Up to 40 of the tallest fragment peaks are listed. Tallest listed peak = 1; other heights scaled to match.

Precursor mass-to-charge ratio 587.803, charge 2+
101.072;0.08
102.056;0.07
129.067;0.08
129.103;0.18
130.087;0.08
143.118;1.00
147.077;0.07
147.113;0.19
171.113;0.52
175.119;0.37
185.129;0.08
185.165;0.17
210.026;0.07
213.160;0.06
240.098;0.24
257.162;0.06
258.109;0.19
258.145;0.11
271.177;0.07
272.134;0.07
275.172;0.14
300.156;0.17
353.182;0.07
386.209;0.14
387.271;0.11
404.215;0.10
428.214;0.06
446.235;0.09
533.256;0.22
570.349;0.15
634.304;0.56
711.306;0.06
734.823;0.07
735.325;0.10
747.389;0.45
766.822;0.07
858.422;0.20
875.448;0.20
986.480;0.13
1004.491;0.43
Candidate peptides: {"AVEQLTEEQK": "very high"}
PTMs: none
Theoretical neutral mass: 1173.5877 Da
Intensity explained: 74%
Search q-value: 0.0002
Taxon: Homo sapiens
Peak annotations: 143.12 a2, 634.30 y5, 171.11 b2, 747.39 y6, 1004.49 y8, 240.10 internal EQ-H2O, 533.26 y4, 858.42 y7-NH3, 875.45 y7, 147.11 y1, 258.11 internal EQ, 129.10 y1-H2O, 300.16 b3, 275.17 y2, 986.48 y8-H2O, 258.15 y2-NH3, 404.22 y3, 101.07 immonium Q, 130.09 y1-NH3, 102.06 immonium E, 257.16 y2-H2O, 428.21 b4

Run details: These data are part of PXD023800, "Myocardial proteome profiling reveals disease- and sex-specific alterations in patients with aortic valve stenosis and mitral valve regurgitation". Organism of origin: Homo sapiens. Sample details: run type: pooled QC; method: Q Exactive HF-X, label-free data-dependent acquisition, unfractionated. Digestion enzyme: trypsin. The data were collected using HCD fragmentation.